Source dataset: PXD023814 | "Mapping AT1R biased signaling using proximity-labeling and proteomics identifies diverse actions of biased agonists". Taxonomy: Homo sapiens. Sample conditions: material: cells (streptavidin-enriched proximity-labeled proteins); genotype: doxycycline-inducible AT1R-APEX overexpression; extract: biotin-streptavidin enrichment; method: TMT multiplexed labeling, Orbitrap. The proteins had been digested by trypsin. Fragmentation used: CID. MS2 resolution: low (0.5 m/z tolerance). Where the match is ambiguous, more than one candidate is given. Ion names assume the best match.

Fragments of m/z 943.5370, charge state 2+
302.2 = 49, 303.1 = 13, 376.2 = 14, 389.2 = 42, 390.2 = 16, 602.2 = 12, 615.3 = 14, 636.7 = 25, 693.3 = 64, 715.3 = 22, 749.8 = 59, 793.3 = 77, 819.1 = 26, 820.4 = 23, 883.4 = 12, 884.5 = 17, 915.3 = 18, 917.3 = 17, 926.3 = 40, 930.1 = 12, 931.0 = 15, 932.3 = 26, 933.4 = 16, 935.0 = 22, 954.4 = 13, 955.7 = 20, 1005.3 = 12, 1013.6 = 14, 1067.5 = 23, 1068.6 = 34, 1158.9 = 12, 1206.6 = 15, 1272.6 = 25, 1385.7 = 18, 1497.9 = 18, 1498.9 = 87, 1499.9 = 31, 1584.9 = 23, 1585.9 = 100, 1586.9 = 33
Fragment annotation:
ion	m/z
y2 +PW	302.2
y3 +S	389.2
y5 +II	615.3
y7 +GF	819.1
y8 +L	932.3
b5	715.3
b7 +PA	883.4
b8 +A	954.4
b9 +L	1067.5
b13	1497.9
b14 +S	1584.9
y8+i	933.4
Hits:
1) (+229.16)-VSLADPAALGFIISPW	90%
Mods: a TMT 6/10/11-plex tag on the N-terminus; Formula: C88[13C]4H141N18[15N]O23; Monoisotopic mass: 1885.0552 Da; Precursor error: +2.2 ppm; Share of listed intensity explained: 25%; Cleavages seen: 7 of 15; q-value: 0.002; Species: Homo sapiens; Neutral mass: 1885.059 Da; Cleavage: one end was not made by the enzyme; Residues whose order the peaks leave open: V1-D5, P6-A7, G10-F11, P15-W16